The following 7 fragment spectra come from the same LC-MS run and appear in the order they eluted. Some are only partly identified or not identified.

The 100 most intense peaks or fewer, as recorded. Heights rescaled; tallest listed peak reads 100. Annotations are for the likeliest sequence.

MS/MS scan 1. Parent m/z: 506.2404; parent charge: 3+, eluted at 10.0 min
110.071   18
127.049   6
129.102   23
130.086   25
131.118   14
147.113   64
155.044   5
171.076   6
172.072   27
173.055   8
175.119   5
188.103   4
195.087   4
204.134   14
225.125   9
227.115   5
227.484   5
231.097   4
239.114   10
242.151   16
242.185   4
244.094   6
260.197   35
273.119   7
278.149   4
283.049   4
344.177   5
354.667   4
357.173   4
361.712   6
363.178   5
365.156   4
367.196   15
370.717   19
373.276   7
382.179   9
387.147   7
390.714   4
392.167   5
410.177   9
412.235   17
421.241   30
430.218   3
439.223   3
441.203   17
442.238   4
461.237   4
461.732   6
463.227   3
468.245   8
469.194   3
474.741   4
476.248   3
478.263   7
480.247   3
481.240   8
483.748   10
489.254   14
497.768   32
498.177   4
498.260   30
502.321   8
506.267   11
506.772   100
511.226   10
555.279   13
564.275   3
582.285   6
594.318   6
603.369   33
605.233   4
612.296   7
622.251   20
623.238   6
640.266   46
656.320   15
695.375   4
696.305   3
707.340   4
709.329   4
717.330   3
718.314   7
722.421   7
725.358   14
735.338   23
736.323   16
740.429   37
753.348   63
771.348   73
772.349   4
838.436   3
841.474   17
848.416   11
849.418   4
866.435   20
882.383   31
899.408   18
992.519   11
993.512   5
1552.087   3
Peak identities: 110.071 = immonium H, 555.279 = y5, 992.519 = y10, 173.055 = b2, 244.094 = b3, 155.044 = b2-H2O, 175.119 = y1, 278.149 = y5(2+), 442.238 = y4
Plausible peptides:
1) DGASGHP(ox)GPIGP(ox)P(ox)GPR | 0.15
2) DGASGHPGP(ox)IGP(ox)P(ox)GPR | 0.15
3) another sequence or form | 0.70
Same sequence; the site is what is uncertain.

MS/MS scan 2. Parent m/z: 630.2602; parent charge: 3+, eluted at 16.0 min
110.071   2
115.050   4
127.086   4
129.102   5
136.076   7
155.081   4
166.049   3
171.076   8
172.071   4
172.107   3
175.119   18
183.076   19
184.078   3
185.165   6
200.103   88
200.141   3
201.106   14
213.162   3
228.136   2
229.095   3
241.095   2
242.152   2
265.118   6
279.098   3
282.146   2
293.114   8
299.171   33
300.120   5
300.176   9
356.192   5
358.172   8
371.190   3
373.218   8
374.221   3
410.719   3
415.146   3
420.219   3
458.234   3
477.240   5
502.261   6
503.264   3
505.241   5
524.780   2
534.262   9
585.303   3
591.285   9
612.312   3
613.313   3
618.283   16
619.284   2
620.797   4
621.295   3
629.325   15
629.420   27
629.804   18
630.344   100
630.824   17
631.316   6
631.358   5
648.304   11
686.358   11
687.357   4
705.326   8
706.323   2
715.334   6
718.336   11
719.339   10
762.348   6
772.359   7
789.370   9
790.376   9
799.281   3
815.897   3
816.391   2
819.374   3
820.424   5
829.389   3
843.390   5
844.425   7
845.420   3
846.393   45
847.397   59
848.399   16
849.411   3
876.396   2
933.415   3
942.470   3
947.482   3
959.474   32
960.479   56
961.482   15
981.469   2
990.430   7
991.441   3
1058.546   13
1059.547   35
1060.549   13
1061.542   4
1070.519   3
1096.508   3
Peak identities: 175.119 = y1, 648.304 = y8, 591.285 = y7, 534.262 = y6, 705.326 = y9, 293.114 = b2, 136.076 = immonium Y, 990.430 = y14, 265.118 = a2, 762.348 = y10, 477.240 = y5, 933.415 = y13, 991.441 = y14 iso1, 819.374 = y11, 420.219 = y4, 799.281 = b7, 876.396 = y12, 706.323 = y9 iso1
Plausible peptides:
1) YEMTC(cam)GGVGGGGGGGGGGGTSR isolated at M+1 | 0.90
Matched intensity: 11%
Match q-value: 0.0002

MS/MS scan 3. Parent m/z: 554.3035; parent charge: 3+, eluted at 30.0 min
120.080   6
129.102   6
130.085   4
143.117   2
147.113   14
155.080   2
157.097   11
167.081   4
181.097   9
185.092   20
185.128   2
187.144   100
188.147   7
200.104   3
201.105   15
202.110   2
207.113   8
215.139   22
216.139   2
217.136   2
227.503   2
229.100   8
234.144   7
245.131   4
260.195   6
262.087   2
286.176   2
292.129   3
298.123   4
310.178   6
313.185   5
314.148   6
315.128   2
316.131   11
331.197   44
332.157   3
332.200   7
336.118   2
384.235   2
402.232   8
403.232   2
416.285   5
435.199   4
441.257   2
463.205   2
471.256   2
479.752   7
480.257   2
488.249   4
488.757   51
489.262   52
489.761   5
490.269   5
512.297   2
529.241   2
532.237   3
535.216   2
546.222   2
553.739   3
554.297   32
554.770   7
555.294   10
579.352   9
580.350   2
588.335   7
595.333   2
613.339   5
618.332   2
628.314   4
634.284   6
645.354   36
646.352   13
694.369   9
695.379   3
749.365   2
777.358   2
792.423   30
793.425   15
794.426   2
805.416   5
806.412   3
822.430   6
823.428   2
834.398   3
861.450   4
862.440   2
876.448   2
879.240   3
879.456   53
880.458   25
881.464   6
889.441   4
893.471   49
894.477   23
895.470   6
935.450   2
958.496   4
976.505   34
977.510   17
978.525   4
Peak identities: 879.456 = y9, 489.262 = y5, 488.757 = y10(2+), 331.197 = y3, 645.354 = y7, 976.505 = y10, 792.423 = y8, 880.458 = y9 iso1, 185.092 = internal PS, 977.510 = y10 iso1, 201.105 = internal MP-CO, 793.425 = y8 iso1, 147.113 = y1, 646.352 = y7 iso1, 316.131 = internal MPS, 157.097 = y3-H2O(2+), 402.232 = y4, 229.100 = internal MP, 234.144 = y2, 479.752 = y10-H2O(2+), 588.335 = y6, 332.200 = y3 iso1, 129.102 = y1-H2O, 881.464 = y9 iso2, 314.148 = internal PSF-H2O, 120.080 = immonium F, 313.185 = y3-H2O, 490.269 = y5 iso1, 958.496 = y10-H2O, 861.450 = y9-H2O, 488.249 = internal PSFGV, 167.081 = internal PS-H2O, 130.085 = y1-NH3, 298.123 = internal MPS-H2O, 332.157 = internal PSF, 292.129 = internal SFG, 471.256 = y5-H2O, 618.332 = y12(2+), 403.232 = y4 iso1, 480.257 = y10-H2O(2+) iso1, 202.110 = internal MP-CO iso1, 794.426 = y8 iso2
Plausible peptides:
1) FKFKMPSFGVSAPSK isolated at M+3 | 0.99
Matched intensity: 56%
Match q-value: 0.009

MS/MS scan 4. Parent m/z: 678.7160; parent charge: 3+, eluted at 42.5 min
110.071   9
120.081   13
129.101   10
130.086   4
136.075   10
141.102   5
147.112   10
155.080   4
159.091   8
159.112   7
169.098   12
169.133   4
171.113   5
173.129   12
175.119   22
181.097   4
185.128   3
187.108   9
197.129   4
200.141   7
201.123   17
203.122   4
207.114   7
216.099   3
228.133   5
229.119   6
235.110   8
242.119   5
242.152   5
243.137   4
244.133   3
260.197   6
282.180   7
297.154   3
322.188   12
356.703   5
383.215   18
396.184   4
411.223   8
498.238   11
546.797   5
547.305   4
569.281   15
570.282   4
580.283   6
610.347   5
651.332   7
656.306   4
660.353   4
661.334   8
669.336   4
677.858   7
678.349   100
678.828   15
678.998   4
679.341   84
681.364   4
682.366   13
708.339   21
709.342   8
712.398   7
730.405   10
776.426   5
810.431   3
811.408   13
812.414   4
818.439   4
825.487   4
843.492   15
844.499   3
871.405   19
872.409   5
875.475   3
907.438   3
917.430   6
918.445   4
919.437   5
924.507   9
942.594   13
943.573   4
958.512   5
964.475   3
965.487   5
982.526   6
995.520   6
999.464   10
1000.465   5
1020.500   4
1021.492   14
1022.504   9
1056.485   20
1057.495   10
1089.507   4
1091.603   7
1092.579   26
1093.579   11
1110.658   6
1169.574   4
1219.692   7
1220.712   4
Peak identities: 1092.579 = y10, 175.119 = y1, 383.215 = y3, 843.492 = b8, 569.281 = y5, 682.366 = y6, 811.408 = y7, 322.188 = b6(2+), 1093.579 = y10 iso1, 498.238 = y4, 730.405 = b7, 924.507 = y8, 110.071 = immonium H, 411.223 = internal PALE, 712.398 = b7-H2O, 282.180 = internal PAL, 995.520 = y9, 1110.658 = b11, 546.797 = y10(2+), 356.703 = b7-H2O(2+), 570.282 = y5 iso1, 812.414 = y7 iso1, 825.487 = b8-H2O, 547.305 = b11-NH3(2+), 844.499 = b8 iso1
Plausible peptides:
1) KISSVQSIVPALEIAN(deam)AHR | 0.99
Precursor mass error: -0.4 ppm
Matched intensity: 27%
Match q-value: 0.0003

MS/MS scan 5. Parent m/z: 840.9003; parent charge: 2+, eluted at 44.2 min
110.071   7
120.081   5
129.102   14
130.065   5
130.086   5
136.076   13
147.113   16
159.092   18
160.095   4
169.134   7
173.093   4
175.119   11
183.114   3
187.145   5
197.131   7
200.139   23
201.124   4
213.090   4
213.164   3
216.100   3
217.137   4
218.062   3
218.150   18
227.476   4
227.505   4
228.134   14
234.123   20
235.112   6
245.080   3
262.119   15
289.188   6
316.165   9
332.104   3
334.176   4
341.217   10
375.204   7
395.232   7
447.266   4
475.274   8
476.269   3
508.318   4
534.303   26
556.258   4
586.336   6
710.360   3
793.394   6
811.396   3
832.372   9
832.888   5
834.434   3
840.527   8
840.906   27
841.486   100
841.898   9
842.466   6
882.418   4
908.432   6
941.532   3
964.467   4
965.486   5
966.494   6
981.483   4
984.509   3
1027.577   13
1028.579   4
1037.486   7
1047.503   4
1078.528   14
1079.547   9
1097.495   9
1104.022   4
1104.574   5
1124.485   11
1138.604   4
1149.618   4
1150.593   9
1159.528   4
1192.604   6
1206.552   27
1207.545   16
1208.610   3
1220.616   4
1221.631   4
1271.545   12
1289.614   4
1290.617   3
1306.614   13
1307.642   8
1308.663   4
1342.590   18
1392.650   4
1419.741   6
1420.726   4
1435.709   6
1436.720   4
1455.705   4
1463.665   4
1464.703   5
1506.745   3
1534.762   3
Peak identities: 840.906 = parent(2+), 1206.552 = b11, 200.139 = y2-H2O, 234.123 = a2, 159.092 = immonium W, 218.150 = y2, 147.113 = y1, 1207.545 = b11 iso1, 262.119 = b2, 1078.528 = y10, 129.102 = y1-H2O, 1306.614 = y12, 475.274 = y4, 375.204 = b3, 289.188 = y3, 130.086 = y1-NH3, 120.081 = immonium F, 882.418 = y8, 160.095 = immonium W iso1, 1289.614 = y12-NH3, 201.124 = y2-NH3, 981.483 = y9, 1392.650 = b12, 964.467 = y9-NH3, 1463.665 = b13, 710.360 = y13(2+), 1290.617 = y12-NH3 iso1
Plausible peptides:
1) NFINNPVAQADWAAK with a sodium ion in place of a proton (+21.982 Da) (unlocalised) | 0.90

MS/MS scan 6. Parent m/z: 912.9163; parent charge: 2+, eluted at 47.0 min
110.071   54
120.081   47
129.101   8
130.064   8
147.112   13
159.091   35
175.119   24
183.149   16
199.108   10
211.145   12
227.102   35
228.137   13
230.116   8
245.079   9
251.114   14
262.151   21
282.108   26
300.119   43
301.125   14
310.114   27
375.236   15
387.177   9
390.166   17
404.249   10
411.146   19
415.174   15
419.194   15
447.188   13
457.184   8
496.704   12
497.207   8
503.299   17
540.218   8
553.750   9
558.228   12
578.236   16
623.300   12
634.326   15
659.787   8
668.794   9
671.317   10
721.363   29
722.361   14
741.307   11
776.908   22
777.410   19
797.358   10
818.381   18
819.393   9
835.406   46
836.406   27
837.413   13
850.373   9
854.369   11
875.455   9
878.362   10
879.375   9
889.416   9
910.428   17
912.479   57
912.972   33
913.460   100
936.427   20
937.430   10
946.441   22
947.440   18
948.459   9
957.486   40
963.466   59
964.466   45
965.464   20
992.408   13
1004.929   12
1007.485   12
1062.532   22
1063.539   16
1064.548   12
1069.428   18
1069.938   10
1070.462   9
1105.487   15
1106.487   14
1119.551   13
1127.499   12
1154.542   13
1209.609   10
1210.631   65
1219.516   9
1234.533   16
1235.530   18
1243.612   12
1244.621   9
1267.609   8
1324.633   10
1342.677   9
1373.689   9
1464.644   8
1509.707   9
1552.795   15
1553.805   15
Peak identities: 110.071 = immonium H, 120.081 = immonium F, 310.114 = b3, 936.427 = y8, 818.381 = b7, 1154.542 = y10, 147.112 = y1, 623.300 = y5, 558.228 = b5, 671.317 = b6, 937.430 = y8 iso1, 889.416 = b8, 1267.609 = y11, 457.184 = b4, 540.218 = b5-H2O, 129.101 = y1-H2O
Plausible peptides:
1) DGHFTLFAPTN(deam)EAFEK | 0.65
2) another sequence or form | 0.35

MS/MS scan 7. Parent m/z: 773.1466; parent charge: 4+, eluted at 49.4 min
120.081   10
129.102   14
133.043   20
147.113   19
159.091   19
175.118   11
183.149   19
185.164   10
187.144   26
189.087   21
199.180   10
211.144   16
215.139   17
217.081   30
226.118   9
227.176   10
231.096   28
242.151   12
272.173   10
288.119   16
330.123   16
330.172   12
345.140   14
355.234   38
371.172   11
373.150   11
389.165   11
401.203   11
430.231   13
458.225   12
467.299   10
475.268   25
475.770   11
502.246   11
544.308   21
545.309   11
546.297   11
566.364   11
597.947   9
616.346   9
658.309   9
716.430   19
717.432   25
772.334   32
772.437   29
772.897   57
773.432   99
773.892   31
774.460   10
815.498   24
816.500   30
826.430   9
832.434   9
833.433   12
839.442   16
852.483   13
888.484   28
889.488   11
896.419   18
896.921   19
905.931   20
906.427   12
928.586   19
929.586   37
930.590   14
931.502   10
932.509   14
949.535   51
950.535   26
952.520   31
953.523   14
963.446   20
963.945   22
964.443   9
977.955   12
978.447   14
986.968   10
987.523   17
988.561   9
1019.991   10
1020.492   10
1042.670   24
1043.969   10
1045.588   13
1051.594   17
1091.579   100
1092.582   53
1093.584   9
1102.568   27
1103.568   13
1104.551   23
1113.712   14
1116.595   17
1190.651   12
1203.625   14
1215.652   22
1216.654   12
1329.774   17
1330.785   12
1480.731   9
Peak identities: 952.520 = b9, 888.484 = y8, 1104.551 = y10, 963.945 = y17(2+) iso1, 544.308 = y5, 963.446 = y17(2+), 905.931 = y16(2+), 133.043 = immonium C(cam), 159.091 = immonium W, 147.113 = y1, 1051.594 = b10, 839.442 = b8, 129.102 = y1-H2O, 953.523 = b9 iso1, 1203.625 = y11, 430.231 = y4-NH3, 242.151 = internal GAI, 906.427 = y16(2+) iso1, 373.150 = b3, 889.488 = y8 iso1, 545.309 = y5 iso1, 1019.991 = y18(2+), 1020.492 = y18(2+) iso1, 1480.731 = y13, 964.443 = y17(2+) iso2, 226.118 = internal PGA
Plausible peptides:
1) GEWIKPGAIVIDC(cam)GINYVTDDTKPN(deam)GKK | 0.95
Precursor mass error: +1.1 ppm
Matched intensity: 22%
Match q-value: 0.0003

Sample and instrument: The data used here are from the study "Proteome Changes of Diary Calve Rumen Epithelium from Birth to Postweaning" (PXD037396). Sample: Bos taurus. The study follows how the rumen epithelium of dairy calves changes in protein make-up from birth to after weaning. Male Holstein calves were sampled at day 0, 30, 60 and 90 of age, five per age. Their rumen epithelium was profiled by label-free shotgun proteomics. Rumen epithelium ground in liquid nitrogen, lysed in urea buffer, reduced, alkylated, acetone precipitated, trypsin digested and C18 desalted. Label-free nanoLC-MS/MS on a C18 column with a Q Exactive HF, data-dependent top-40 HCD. Enzymatic digestion was performed using trypsin. Instrument: Q Exactive HF, HCD.